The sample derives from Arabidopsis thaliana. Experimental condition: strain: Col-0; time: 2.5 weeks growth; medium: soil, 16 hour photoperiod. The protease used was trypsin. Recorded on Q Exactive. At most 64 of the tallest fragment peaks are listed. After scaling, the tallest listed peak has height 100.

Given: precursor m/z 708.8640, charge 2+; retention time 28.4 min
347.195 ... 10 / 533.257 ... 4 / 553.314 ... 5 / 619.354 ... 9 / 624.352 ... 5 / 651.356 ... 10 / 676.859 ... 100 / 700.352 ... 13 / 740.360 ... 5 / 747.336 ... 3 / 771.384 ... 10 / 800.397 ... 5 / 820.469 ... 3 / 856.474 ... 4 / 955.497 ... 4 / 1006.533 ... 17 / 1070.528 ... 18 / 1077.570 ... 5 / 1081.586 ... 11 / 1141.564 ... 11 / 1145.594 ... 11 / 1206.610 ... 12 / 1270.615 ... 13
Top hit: DRPAIAM[Oxidation]IADAEK
Conf.: secure, 99%
Also possible: none found
Modifications: oxidation on M7
Error: +3.9 ppm
Bond coverage: 10 of 12
Observed mass: 1415.713 Da
Residues the ladder does not order: P3-I5
Ions assigned: y3 347.195, y5 533.257, b5 553.314, y12-CH4SO²⁺ 619.354, b6 624.352, y12²⁺ 651.356, prec-NH3²⁺ 700.352, b7 771.384, b8-CH4SO 820.469, b9 955.497, b10-CH4SO 1006.533, b10 1070.528, b11-CH4SO 1077.570, y11-CH4SO 1081.586, b11 1141.564, y11 1145.594, b12-CH4SO 1206.610, b12 1270.615